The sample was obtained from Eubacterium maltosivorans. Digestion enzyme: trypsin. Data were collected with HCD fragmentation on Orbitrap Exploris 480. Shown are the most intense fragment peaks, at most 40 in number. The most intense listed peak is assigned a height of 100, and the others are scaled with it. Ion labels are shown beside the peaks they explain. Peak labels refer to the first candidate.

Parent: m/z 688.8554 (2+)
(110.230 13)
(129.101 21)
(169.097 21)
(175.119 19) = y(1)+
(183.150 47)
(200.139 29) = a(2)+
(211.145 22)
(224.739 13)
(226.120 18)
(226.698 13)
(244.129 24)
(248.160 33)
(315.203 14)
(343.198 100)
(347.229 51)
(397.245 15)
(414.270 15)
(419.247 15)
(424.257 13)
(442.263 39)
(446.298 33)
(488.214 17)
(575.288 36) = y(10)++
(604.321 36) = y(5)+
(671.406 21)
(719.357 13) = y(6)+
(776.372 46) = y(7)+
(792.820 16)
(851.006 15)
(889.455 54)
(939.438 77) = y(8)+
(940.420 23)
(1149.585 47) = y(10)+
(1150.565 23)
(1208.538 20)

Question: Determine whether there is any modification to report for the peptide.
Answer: No reportable modification.

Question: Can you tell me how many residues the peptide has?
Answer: Peptide length = 12 residues.

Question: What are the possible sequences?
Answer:
1. NLPIYGDGMQIR | confident

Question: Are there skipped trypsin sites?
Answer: None were missed.

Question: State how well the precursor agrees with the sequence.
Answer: Theory gives m/z 688.8532; the error is then +3.2 ppm.